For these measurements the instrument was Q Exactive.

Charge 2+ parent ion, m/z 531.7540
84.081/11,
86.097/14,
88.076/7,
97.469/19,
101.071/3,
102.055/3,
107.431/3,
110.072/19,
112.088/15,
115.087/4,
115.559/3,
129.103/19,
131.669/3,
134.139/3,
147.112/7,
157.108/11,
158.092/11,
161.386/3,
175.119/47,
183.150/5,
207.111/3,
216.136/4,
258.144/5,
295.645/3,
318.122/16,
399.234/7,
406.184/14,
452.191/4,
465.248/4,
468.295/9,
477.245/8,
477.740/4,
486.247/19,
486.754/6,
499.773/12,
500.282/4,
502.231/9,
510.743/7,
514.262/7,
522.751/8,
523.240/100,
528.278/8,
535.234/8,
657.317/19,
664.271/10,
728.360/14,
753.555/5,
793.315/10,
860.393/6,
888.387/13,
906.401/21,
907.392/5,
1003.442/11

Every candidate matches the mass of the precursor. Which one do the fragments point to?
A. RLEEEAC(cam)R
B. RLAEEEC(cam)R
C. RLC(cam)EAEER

RLEEEAC(cam)R, labeled A.

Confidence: 99%
Fragment assignments:
86.097 → immonium L/I
102.055 → immonium E
112.088 → immonium R-NH3
157.108 → y1-H2O
158.092 → y1-NH3
175.119 → y1
318.122 → y2-NH3
399.234 → b3
406.184 → y3
500.282 → a4
522.751 → prec-H2O++
523.240 → prec-NH3++
528.278 → b4
535.234 → y4
657.317 → b5
664.271 → y5
728.360 → b6
793.315 → y6
860.393 → a7
888.387 → b7
906.401 → y7
907.392 → y7 isotope